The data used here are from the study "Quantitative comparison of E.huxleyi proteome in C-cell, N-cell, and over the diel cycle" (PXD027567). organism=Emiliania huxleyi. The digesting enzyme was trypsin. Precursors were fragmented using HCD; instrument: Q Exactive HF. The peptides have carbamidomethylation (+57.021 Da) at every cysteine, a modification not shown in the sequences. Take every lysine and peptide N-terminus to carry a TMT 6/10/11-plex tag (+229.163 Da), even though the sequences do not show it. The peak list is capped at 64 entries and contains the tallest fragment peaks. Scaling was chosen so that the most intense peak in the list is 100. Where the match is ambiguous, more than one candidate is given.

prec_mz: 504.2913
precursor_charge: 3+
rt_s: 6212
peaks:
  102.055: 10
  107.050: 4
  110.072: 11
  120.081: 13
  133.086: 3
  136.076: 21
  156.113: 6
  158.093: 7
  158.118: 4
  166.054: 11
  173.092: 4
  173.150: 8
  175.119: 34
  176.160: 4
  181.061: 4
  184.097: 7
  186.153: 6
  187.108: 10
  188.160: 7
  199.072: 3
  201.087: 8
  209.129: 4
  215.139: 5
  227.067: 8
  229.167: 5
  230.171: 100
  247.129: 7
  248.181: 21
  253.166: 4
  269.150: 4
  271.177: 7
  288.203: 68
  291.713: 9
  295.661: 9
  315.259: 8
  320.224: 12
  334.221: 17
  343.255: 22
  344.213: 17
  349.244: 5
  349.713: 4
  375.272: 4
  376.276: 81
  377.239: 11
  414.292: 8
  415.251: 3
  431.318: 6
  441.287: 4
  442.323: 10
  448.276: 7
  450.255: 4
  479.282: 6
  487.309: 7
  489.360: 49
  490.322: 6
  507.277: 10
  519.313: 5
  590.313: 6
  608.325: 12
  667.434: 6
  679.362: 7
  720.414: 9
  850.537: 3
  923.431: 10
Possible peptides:
1) NYTAEDVIK - 0.99
Formula: C62[13C]8H113N13[15N]2O21
Theoretical neutral mass: 1509.8445 Da
Bonds covered: 7 of 8
Residues the ladder does not order: E5-D6
Assignments: 230.171 -> intact tag; 376.276 -> y1; 489.360 -> y2; 136.076 -> imm(Y); 344.213 -> b1; 608.325 -> b3; 507.277 -> b2; 102.055 -> imm(E); 923.431 -> b6; 679.362 -> b4; 479.282 -> a2; 590.313 -> b3-H2O